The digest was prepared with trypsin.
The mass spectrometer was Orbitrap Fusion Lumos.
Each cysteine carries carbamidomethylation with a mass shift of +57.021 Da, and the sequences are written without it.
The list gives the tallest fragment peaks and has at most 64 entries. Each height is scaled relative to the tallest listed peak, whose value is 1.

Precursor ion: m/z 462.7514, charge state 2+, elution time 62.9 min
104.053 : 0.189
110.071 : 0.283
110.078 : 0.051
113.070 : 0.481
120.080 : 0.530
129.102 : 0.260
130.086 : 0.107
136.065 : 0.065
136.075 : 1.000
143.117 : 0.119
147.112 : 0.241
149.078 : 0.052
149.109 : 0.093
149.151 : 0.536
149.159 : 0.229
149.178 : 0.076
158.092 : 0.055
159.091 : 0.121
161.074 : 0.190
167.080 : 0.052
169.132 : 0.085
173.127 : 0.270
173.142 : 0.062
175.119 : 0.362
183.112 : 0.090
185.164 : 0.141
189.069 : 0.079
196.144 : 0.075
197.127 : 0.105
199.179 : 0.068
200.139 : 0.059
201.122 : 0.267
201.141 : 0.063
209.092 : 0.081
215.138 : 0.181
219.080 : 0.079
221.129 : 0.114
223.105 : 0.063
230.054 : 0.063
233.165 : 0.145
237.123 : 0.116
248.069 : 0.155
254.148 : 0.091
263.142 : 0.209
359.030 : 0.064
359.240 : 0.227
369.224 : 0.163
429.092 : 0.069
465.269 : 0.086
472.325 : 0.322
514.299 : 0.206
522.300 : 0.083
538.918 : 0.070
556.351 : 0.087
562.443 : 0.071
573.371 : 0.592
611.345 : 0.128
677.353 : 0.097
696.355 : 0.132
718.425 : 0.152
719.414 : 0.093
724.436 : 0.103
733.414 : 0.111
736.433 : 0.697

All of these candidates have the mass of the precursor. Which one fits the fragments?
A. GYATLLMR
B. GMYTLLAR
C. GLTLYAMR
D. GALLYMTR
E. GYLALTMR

The answer is GMYTLLAR, option B.

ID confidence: firm, 99%
Labelled peaks: [(104.053, "M immonium"), (136.075, "Y immonium"), (158.092, "y1-NH3"), (161.074, "a2"), (175.119, "y1"), (189.069, "b2"), (359.240, "y3"), (472.325, "y4"), (573.371, "y5"), (718.425, "y6-H2O"), (719.414, "y6-NH3"), (736.433, "y6")]